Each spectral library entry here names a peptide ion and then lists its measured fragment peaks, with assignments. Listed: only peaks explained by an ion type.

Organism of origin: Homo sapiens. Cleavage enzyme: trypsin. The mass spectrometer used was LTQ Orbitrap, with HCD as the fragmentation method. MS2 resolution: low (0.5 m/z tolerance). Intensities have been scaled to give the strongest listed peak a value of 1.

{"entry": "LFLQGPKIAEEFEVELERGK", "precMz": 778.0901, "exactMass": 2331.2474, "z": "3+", "peaks": [[233.2,0.91,"a(2)"],[261.2,0.56,"b(2)"],[343.2,0.11,"y(3)-NH3"],[360.2,0.29,"y(3)"],[374.2,0.12,"b(3)"],[472.3,0.14,"y(4)-NH3"],[489.3,0.30,"y(4)"],[490.3,0.13,"y(4) iso1"],[585.4,0.17,"y(5)-NH3"],[602.4,0.51,"y(5)"],[713.4,0.10,"y(6)-H2O"],[731.4,1.00,"y(6)"],[756.4,0.13,"a(7)"],[784.5,0.10,"b(7)"],[830.5,0.72,"y(7)"],[831.5,0.41,"y(7) iso1"],[879.5,0.12,"b(8)-H2O"],[916.0,0.11,"y(16)^2+"],[941.5,0.13,"y(8)-H2O"],[959.5,0.46,"y(8)"],[960.5,0.28,"y(8) iso1"],[1036.6,0.15,"y(18)^2+"],[1097.6,0.14,"b(10)"],[1106.6,0.23,"y(9)"],[1107.6,0.17,"y(9) iso1"],[1226.7,0.26,"b(11)"],[1227.7,0.15,"b(11) iso1"],[1235.7,0.15,"y(10)"],[1236.6,0.11,"y(10) iso1"],[1364.7,0.11,"y(11)"],[1365.7,0.10,"y(11) iso1"],[1435.7,0.23,"y(12)"]]}
Match probability: 99%